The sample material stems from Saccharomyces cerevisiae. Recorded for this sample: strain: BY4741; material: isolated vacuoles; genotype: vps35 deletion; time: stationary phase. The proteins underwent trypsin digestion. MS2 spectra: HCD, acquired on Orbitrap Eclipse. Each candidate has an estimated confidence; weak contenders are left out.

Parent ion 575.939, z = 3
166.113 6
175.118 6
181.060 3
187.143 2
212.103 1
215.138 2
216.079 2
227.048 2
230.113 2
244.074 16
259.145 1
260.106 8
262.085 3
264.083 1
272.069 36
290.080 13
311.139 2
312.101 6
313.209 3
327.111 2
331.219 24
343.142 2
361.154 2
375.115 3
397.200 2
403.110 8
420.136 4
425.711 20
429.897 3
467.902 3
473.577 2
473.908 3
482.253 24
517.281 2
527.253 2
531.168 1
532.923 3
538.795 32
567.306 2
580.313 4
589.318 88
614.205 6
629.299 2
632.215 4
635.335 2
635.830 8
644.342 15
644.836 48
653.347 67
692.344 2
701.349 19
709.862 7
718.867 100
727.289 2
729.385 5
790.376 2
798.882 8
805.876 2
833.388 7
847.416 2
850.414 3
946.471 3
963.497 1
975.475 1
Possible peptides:
1) EC(cam)MQTLLGFEADRR 0.99
Formula: C71H116N22O24S2 | Calculated mass: 1724.7974 Da | Matched intensity: 85% | Bonds covered: 11 of 13 | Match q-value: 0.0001 | Taxon: Saccharomyces cerevisiae | Neutral mass: 1724.795 Da | Residues whose order the peaks leave open: F9-E10, A11-D12
Peak assignments: {"y2++": 166.113, "y1": 175.118, "int TL-CO": 187.143, "int QT-H2O": 212.103, "int TL": 215.138, "int QT": 230.113, "y4++": 259.145, "int MQ": 260.106, "a2": 262.085, "b2-H2O": 272.069, "b2": 290.080, "y2-H2O": 313.209, "y2": 331.219, "int MQT-H2O": 343.142, "int MQT": 361.154, "y6++": 397.200, "b3-H2O": 403.110, "int C(cam)MQ": 420.136, "y7++": 425.711, "y8++": 482.253, "y4": 517.281, "b4-H2O": 531.168, "y13+++": 532.923, "y9++": 538.795, "y10-H2O++": 580.313, "y10++": 589.318, "y5-NH3": 629.299, "b5-H2O": 632.215, "y11-H2O++": 644.342, "y11-NH3++": 644.836, "y11++": 653.347, "y12-H2O++": 709.862, "y12++": 718.867, "y13-NH3++": 790.376, "y13++": 798.882, "y7-NH3": 833.388, "y7": 850.414, "y8-NH3": 946.471, "y8": 963.497}